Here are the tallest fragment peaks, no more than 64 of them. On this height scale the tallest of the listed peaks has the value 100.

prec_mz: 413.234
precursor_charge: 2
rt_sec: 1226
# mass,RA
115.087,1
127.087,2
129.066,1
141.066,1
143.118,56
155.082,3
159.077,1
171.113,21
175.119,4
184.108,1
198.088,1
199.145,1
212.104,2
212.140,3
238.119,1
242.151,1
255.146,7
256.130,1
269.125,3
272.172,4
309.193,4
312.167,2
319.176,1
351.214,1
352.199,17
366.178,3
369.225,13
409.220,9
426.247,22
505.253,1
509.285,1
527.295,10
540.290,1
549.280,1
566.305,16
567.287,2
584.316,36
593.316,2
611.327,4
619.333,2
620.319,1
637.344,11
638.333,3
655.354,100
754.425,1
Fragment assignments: int. GP-CO 127.087, int. AG 129.066, int. GT-H2O 141.066, a_2 143.118, int. GP 155.082, int. GT 159.077, b_2 171.113, y_1 175.119, int. TGP-H2O 238.119, b_3 242.151, y_2-NH3 255.146, int. TGP 256.130, y_2 272.172, y_7-H2O++ 319.176, y_3-H2O 351.214, y_3-NH3 352.199, y_3 369.225, y_4-NH3 409.220, y_4 426.247, y_5-H2O 509.285, y_5 527.295, y_6-H2O 566.305, y_6-NH3 567.287, y_6 584.316, y_7-H2O 637.344, y_7-NH3 638.333, y_7 655.354, y_8 754.425
Peptide call: AVAGTGPPR
Chance of being right: 0.99
Close rivals: n/a
Formula: C35H60N12O11
Calculated monoisotopic mass: 824.4505 Da
Intensity explained: 91%
From protein: Pre-mRNA-processing factor 40 homolog B (PRPF40B, Q6NWY9)
Residues: 87-95
Measured neutral mass: 824.453 Da

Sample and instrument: Sample source (organism): Homo sapiens. The peptides were analyzed without enzymatic digestion. For these measurements the instrument was Orbitrap Fusion.